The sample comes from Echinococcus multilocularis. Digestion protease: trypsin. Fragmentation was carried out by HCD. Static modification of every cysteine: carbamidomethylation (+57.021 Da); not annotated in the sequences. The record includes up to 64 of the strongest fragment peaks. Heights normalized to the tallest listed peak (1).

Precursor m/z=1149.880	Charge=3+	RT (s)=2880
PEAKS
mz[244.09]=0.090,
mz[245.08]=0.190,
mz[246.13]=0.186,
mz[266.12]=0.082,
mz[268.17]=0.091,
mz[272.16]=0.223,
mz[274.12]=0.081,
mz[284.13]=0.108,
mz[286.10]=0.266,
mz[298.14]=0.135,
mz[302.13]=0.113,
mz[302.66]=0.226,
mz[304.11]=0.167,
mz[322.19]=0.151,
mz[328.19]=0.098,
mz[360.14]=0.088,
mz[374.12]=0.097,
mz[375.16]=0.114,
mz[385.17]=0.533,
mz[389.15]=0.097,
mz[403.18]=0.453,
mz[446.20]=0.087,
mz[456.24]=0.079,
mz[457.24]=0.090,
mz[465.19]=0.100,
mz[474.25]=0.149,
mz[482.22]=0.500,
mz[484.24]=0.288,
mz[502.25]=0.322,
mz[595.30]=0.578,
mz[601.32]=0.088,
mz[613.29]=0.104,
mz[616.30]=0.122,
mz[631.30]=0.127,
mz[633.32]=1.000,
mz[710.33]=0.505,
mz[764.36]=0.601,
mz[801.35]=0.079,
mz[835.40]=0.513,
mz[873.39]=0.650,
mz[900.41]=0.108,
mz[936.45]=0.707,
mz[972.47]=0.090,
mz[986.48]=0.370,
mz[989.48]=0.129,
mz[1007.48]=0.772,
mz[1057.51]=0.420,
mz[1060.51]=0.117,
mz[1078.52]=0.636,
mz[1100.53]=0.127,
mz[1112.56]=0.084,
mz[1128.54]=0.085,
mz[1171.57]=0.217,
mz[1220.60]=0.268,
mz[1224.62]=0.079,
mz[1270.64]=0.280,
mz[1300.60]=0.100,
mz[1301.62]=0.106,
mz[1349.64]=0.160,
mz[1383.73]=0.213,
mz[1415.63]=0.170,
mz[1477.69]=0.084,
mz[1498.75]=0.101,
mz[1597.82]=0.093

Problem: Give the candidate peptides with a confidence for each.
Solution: SLAVSDVYHQAVIDVDEEGAEAAAATAMPMMVR
Estimated confidence: 99%
Competing matches: none close

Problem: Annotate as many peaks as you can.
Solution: internal DE at 245.08, internal HQ at 266.12, b3+ at 272.16, internal VSD-H2O at 284.13, internal VSD at 302.13, internal VID at 328.19, internal MPM at 360.14, internal DEE at 374.12, y5-NH3+ at 616.30, y5+ at 633.32, y6+ at 764.36, y7+ at 835.40, y8+ at 936.45, b9+ at 972.47, y9-H2O+ at 989.48, y9+ at 1007.48, y10-H2O+ at 1060.51, y10+ at 1078.52, b10+ at 1100.53, b11+ at 1171.57, y12+ at 1220.60, b12+ at 1270.64, y13+ at 1349.64, b13+ at 1383.73, y15+ at 1477.69, b14+ at 1498.75, b15+ at 1597.82